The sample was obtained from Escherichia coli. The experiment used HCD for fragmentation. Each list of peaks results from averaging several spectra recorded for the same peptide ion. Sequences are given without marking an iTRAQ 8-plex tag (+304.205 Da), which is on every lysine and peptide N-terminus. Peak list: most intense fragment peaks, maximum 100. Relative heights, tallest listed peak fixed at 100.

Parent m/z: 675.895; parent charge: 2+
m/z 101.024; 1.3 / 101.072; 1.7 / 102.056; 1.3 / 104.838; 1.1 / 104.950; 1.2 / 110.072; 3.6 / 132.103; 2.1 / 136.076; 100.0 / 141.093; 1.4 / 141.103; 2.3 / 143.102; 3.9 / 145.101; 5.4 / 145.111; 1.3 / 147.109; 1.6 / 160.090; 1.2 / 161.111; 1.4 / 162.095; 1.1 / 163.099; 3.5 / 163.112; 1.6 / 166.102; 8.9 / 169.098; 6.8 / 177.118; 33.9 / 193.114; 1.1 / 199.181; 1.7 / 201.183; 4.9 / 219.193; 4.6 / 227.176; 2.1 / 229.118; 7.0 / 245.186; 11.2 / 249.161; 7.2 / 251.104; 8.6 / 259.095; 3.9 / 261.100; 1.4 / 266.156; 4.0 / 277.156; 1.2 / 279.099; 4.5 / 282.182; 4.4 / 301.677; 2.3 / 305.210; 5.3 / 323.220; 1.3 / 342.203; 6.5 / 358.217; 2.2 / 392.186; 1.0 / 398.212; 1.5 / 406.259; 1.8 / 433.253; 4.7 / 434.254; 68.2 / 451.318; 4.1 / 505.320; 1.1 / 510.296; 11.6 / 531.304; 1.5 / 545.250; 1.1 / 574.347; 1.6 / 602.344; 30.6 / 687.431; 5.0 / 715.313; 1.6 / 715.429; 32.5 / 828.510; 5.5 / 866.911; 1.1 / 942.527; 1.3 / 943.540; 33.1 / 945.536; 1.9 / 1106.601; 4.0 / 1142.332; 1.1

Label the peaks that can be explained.
y1 = 132.103, y2 = 245.186, b1 = 434.254, b2 = 531.304, b3 = 602.344, b4 = 715.429, b5 = 828.510, b6 = 943.540, b7 = 1106.601, y2-H2O = 227.176, a1 = 406.259, a3 = 574.347, a4 = 687.431, internal PA-CO = 141.103, internal PA = 169.098, internal ID = 229.118, internal YL-CO = 249.161, internal DY-CO = 251.104, internal YL = 277.156, internal DY = 279.099, internal PAL = 282.182, internal LID = 342.203, internal IDY = 392.186, internal PALID = 510.296, imm E = 102.056, imm Y = 136.076, cleaved tag = 305.210

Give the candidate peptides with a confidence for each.
1. EPALIDYLI: secure

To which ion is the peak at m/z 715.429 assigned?
The peak at m/z 715.429 is the ion b4, which here means the first 4 residues (EPAL), charge 1+.

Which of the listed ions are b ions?
b1, b2, b3, b4, b5, b6 and b7.